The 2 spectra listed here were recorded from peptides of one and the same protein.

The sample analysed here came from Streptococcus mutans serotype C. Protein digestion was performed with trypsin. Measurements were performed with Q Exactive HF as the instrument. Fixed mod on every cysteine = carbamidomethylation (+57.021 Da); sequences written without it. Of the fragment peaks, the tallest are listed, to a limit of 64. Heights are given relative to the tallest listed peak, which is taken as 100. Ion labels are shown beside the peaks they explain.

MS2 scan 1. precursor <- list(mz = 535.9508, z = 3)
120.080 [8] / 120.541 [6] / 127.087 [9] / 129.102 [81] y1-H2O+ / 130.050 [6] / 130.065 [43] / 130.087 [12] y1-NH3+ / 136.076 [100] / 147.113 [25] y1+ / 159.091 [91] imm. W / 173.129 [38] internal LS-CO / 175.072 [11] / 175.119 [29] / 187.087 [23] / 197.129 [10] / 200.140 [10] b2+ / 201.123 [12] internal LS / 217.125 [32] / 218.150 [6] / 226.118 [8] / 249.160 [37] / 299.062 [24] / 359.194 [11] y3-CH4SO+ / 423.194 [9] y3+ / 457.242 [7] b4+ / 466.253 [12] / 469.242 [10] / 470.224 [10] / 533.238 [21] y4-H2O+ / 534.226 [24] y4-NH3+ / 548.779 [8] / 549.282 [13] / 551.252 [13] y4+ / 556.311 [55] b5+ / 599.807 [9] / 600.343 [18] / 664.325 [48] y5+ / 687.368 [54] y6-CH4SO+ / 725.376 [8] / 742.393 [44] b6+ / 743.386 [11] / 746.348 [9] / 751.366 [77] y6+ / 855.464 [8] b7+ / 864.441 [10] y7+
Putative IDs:
1) KAQEVWLSLQM[+15.9949]EK - 0.99

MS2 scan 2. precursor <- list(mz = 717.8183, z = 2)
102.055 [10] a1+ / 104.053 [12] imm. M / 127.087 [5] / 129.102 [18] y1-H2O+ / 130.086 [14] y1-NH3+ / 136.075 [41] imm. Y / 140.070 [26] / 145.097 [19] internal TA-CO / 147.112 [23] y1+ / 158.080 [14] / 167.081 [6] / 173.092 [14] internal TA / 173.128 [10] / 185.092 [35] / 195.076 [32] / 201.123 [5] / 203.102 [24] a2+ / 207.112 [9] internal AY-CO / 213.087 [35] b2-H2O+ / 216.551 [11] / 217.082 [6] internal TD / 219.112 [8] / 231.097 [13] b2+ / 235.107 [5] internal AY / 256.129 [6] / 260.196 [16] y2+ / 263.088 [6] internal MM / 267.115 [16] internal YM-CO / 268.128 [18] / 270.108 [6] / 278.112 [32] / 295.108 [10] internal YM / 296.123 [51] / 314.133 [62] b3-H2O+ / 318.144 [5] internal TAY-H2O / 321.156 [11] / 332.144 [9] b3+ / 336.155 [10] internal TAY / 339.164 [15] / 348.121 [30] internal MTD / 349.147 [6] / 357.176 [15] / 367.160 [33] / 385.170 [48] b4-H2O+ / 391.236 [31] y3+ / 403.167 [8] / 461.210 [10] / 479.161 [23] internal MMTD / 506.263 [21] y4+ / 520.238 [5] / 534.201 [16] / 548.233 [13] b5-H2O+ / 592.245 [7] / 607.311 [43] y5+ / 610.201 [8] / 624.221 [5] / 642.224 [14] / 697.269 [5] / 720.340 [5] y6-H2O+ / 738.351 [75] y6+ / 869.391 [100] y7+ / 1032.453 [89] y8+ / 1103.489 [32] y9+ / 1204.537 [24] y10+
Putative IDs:
1) ETTAYMMTDMLK - 0.99

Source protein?
Penicillin-binding protein PBP1A (pbp1a, A0AAX1K0V0).

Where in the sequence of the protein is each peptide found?
KAQEVWLSLQMEK (177-189), ETTAYMMTDMLK (555-566).

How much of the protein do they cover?
25 of 743 residues covered (3%).